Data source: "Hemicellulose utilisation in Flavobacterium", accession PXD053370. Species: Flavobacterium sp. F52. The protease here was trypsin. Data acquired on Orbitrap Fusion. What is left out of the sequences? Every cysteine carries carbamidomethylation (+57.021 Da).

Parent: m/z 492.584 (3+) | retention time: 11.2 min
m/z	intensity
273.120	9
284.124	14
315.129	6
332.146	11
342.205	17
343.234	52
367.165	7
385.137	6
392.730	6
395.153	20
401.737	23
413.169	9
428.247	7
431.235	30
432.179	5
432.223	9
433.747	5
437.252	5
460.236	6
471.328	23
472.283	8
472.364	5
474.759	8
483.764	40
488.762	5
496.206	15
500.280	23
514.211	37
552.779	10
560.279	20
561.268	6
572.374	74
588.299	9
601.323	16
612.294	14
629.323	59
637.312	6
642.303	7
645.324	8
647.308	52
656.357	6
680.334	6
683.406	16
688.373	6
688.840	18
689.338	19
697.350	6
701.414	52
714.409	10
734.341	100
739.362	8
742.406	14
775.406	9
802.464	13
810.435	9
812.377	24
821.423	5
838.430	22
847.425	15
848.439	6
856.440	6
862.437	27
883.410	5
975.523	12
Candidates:
  KVSNAEISSEQQR: 90%
PTMs: none
Molecular formula: C59H102N20O24
Observed mass: 1474.730 Da
Explained peaks:
431.235 y3 +QQR
560.279 y4 +E
647.308 y5 +S
734.341 y6 +S
847.425 y7 +I
500.280 b5
629.323 b6 +E
742.406 b7 +I
612.294 b6-NH3
472.283 a5
714.409 a7
273.120 internal SNA
315.129 internal NAE